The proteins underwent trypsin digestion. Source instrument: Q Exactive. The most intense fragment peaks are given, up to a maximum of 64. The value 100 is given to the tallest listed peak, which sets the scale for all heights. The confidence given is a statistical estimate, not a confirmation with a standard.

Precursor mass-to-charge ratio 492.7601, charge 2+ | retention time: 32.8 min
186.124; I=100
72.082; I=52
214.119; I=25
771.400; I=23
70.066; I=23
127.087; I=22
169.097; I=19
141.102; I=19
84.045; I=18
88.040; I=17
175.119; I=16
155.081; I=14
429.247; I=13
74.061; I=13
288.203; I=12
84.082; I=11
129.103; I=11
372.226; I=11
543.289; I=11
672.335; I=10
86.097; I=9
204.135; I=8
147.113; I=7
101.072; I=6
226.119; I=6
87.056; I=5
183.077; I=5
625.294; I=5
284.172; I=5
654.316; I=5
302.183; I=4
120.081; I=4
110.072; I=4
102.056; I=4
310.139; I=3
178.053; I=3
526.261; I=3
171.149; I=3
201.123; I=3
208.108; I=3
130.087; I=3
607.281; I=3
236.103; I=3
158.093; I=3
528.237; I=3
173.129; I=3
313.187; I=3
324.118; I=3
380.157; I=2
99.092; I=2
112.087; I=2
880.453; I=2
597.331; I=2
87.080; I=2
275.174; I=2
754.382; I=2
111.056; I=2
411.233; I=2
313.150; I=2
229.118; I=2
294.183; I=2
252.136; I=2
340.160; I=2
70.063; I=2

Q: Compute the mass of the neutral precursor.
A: It comes to 983.506 Da, via (m/z − 1.00728) × 2.

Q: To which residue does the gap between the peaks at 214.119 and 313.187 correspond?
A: Spacing 99.068 -> valine (V), residue mass 99.068.

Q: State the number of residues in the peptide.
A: The peptide is 10 residues long.

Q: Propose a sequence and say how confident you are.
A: NVVENGPAGK (firm, 99%)

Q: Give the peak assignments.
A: y1 +K 147.11, y2 +G 204.14, y3 +A 275.17, y4 +P 372.23, y5 +G 429.25, y6 +N 543.29, y7 +E 672.34, y8 +V 771.40, b2 +NV 214.12, b3 +V 313.19, y1-H2O 129.10, y1-NH3 130.09, y6-NH3 526.26, y7-H2O 654.32, y8-NH3 754.38, a1 87.06, a2 186.12, internal-GP-CO 127.09, internal-PA-CO 141.10, internal-GP 155.08, internal-PA 169.10, internal-VE-CO 201.12, internal-GPA 226.12, internal-VE 229.12, internal-NGPA 340.16, immonium P 70.07, immonium V 72.08, immonium E-H2O 84.05, immonium K-NH3 84.08, immonium E 102.06